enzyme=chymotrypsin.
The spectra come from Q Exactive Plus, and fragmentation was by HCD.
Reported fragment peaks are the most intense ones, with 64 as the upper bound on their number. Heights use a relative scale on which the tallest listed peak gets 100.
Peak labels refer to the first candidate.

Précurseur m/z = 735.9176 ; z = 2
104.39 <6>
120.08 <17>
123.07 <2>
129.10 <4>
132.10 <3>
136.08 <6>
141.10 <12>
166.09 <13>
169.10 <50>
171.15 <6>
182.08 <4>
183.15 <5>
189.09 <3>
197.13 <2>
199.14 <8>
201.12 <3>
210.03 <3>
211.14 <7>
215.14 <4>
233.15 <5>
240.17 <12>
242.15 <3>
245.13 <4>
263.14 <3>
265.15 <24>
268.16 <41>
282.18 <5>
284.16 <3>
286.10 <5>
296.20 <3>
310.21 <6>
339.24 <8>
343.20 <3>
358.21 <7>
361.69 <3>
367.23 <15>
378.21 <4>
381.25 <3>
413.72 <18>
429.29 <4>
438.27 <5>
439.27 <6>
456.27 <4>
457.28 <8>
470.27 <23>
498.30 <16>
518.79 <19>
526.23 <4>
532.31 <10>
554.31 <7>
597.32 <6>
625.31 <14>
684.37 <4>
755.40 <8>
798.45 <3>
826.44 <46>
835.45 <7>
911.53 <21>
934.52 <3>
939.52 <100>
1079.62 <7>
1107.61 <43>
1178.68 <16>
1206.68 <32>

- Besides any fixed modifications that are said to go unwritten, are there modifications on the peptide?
  Negative.

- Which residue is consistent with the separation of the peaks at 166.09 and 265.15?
  The difference is 99.06, which corresponds to valine (V), residue mass 99.07.

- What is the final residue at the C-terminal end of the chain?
  Phenylalanine, i.e. F.

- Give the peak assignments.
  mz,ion
166.09,y1
265.15,y2
532.31,y5
498.30,b4
684.37,b6
755.40,b7
378.21,b7++
826.44,b8
413.72,b8++
939.52,b9
470.27,b9++
518.79,b10++
1107.61,b11
554.31,b11++
1206.68,b12
798.45,a8
911.53,a9
1079.62,a11
1178.68,a12
141.10,PA-CO internal
169.10,PA internal
171.15,VV-CO internal
183.15,LP-CO internal
199.14,VV internal
211.14,LP internal
268.16,PAV internal
282.18,ALP internal
367.23,PAVV internal
381.25,LPAV internal
120.08,imm F

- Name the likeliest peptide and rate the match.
  RLLDGEAALPAVVF
Match confidence: almost certain, 99%

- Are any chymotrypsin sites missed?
  2, namely after L2 and L3.

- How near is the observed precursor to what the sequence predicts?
  Error in ppm: -2.4 (calculated m/z 735.9194).

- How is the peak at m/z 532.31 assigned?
  It is y5 at m/z 532.31: the last 5 residues (PAVVF), charge 1+.